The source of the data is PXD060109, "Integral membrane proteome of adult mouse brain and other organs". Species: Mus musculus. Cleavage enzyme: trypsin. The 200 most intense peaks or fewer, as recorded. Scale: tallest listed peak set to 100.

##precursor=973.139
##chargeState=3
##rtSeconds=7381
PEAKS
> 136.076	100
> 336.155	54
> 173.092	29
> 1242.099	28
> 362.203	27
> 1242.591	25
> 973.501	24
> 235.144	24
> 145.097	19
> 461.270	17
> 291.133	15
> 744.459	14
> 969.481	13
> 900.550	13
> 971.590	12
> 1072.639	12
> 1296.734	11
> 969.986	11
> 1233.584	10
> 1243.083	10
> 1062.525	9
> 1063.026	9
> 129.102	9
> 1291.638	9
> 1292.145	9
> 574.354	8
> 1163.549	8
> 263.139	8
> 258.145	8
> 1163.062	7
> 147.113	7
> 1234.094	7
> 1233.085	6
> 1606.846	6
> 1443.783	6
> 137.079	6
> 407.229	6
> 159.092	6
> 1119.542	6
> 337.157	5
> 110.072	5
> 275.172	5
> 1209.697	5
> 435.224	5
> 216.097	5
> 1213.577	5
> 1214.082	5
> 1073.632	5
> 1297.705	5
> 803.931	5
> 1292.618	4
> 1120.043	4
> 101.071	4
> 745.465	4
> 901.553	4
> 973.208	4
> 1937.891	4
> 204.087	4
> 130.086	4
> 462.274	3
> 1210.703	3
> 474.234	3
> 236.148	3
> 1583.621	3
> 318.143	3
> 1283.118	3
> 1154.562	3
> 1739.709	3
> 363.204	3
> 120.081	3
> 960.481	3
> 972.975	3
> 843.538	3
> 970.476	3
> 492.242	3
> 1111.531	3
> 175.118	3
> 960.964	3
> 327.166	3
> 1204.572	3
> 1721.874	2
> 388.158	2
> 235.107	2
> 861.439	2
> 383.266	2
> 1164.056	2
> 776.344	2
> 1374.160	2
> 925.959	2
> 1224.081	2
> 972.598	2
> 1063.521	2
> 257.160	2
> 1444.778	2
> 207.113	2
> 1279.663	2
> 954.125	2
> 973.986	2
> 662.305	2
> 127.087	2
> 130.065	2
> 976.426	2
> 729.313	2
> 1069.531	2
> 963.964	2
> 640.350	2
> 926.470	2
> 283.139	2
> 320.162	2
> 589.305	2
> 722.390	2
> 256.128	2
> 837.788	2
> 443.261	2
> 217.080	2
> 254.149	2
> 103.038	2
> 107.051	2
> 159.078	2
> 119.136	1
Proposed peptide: TAYVGTSNWSEDYFSHTAGVGLIVSQK
Conf.: 99%
Alternatives: none
Monoisotopic mass: 2916.3930 Da
Backbone bonds with an ion: 23 of 26
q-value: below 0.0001
Organism: Mus musculus
Precursor neutral mass: 2916.395 Da
Interpreted peaks: 101.071 immonium Q | 110.072 immonium H | 120.081 immonium F | 129.102 y1-H2O | 130.086 y1-NH3 | 136.076 immonium Y | 137.079 immonium Y+i | 145.097 a2 | 147.113 y1 | 159.078 internal-GT | 159.092 immonium W | 173.092 b2 | 207.113 internal-AY-CO | 216.097 internal-SQ | 217.080 internal-SE | 235.107 internal-AY | 235.144 internal-YV-CO | 236.148 internal-YV-CO+i | 257.160 y2-H2O | 258.145 y2-NH3 | 263.139 internal-YV | 275.172 y2 | 318.143 b3-H2O | 320.162 internal-YVG | 336.155 b3 | 337.157 b3+i | 362.203 y3 | 363.204 y3+i | 383.266 internal-VGLI | 388.158 internal-SNW | 407.229 a4 | 435.224 b4 | 443.261 y4-H2O | 461.270 y4 | 462.274 y4+i | 474.234 b5-H2O | 492.242 b5 | 574.354 y5 | 640.350 y13-NH3^2 | 662.305 b7-H2O | 722.390 y14^2 | 744.459 y7 | 745.465 y7+i | 776.344 b8-H2O | 803.931 y15^2 | 843.538 y8 | 861.439 y16^2 | 900.550 y9 | 901.553 y9+i | 925.959 y17^2 | 960.481 y18-H2O^2 | 960.964 y18-NH3^2 | 969.481 y18^2 | 969.986 y18^2+i | 1062.525 y19^2 | 1063.026 y19^2+i | 1063.521 y19^2+2i | 1072.639 y11 | 1119.542 y20^2 | 1120.043 y20^2+i | 1154.562 y21-NH3^2 | 1163.062 y21^2 | 1204.572 y22-H2O^2 | 1209.697 y12 | 1210.703 y12+i | 1213.577 y22^2 | 1214.082 y22^2+i | 1233.085 y23-H2O^2 | 1233.584 y23-NH3^2 | 1234.094 y23-NH3^2+i | 1242.099 y23^2 | 1242.591 y23^2+i | 1243.083 y23^2+2i | 1283.118 y24-NH3^2 | 1291.638 y24^2 | 1292.145 y24^2+i | 1296.734 y13 | 1443.783 y14 | 1444.778 y14+i | 1606.846 y15 | 1721.874 y16